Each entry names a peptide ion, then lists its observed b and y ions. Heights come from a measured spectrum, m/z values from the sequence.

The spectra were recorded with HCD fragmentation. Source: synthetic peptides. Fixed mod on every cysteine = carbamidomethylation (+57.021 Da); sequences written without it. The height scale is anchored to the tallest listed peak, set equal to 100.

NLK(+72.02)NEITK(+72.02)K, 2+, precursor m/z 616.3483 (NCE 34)
{147.113, 36} (y1);
{228.134, 20} (b2);
{347.229, 62} (y2);
{428.250, 45} (b3);
{448.277, 52} (y3);
{502.785, 9} (y7²⁺);
{561.361, 25} (y4);
{671.336, 13} (b5);
{690.403, 21} (y5);
{804.446, 100} (y6);
{1004.562, 98} (y7)

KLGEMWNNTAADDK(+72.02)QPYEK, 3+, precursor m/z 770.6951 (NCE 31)
{147.113, 25} (y1);
{242.186, 4} (b2);
{268.639, 1} (y4²⁺);
{276.155, 19} (y2);
{299.208, 1} (b3);
{373.189, 4} (b6²⁺);
{428.250, 7} (b4);
{432.727, 5} (y6²⁺);
{439.219, 6} (y3);
{487.232, 6} (b8²⁺);
{536.271, 100} (y4);
{537.755, 4} (b9²⁺);
{559.291, 13} (b5);
{573.274, 3} (b10²⁺);
{583.272, 4} (y9²⁺);
{608.793, 3} (b11²⁺);
{664.330, 8} (y5);
{666.306, 1} (b12²⁺);
{726.336, 1} (y12²⁺);
{745.370, 8} (b6);
{859.413, 12} (b7);
{864.446, 9} (y6);
{876.397, 1} (y14²⁺);
{973.456, 7} (b8);
{979.473, 13} (y7);
{1074.504, 2} (b9);
{1094.500, 27} (y8);
{1145.541, 6} (b10);
{1165.537, 31} (y9);
{1216.578, 3} (b11);
{1236.574, 18} (y10);
{1331.605, 3} (b12);
{1446.632, 4} (b13);
{1646.748, 4} (b14)

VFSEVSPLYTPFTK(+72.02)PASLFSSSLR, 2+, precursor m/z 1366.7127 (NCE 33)
{247.144, 17} (b2);
{463.219, 19} (b4);
{1064.573, 70} (y10);
{1609.858, 100} (y14);
{1710.906, 28} (y15)

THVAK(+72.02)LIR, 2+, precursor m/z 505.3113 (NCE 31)
{175.119, 66} (y1);
{239.114, 87} (b2);
{288.203, 6} (y2);
{338.182, 30} (b3);
{401.287, 4} (y3);
{409.219, 8} (b4);
{454.787, 23} (y7²⁺);
{601.403, 9} (y4);
{609.336, 3} (b5);
{672.440, 55} (y5);
{722.420, 2} (b6);
{771.509, 100} (y6);
{835.504, 1} (b7);
{908.568, 1} (y7)

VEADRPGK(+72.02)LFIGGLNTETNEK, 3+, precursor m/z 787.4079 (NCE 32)
{147.113, 67} (y1);
{229.118, 41} (b2);
{246.127, 6} (y4²⁺);
{276.155, 22} (y2);
{300.155, 17} (b3);
{390.198, 6} (y3);
{463.241, 40} (b8²⁺);
{491.246, 25} (y4);
{519.783, 12} (b9²⁺);
{571.283, 30} (b5);
{593.317, 6} (b10²⁺);
{620.289, 22} (y5);
{678.370, 7} (b12²⁺);
{706.880, 2} (b13²⁺);
{721.336, 52} (y6);
{835.379, 40} (y7);
{925.474, 21} (b8);
{948.463, 15} (y8);
{1005.485, 2} (y9);
{1038.558, 89} (b9);
{1062.506, 100} (y10);
{1066.553, 31} (y19²⁺);
{1175.590, 41} (y11);
{1185.626, 51} (b10);
{1355.732, 4} (b12);
{1412.753, 5} (b13)

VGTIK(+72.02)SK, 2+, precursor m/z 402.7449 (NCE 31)
{147.113, 12} (y1);
{157.097, 32} (b2);
{234.145, 14} (y2);
{258.145, 8} (b3);
{274.176, 3} (y4²⁺);
{286.176, 1} (b5²⁺);
{324.700, 4} (y5²⁺);
{371.229, 3} (b4);
{434.261, 47} (y3);
{547.345, 28} (y4);
{571.345, 1} (b5);
{648.393, 38} (y5);
{658.377, 1} (b6);
{705.414, 100} (y6)

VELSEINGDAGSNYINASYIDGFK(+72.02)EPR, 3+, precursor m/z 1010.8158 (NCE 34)
{175.119, 26} (y1);
{229.118, 62} (b2);
{272.172, 97} (y2);
{342.202, 15} (b3);
{401.214, 13} (y3);
{429.234, 6} (b4);
{558.277, 12} (b5);
{601.330, 23} (y4);
{671.361, 8} (b6);
{748.399, 15} (y5);
{805.420, 100} (y6);
{920.447, 74} (y7);
{1033.531, 63} (y8);
{1196.595, 34} (y9);
{1283.627, 39} (y10);
{1354.664, 17} (y11);
{1468.707, 35} (y12);
{1581.791, 7} (y13)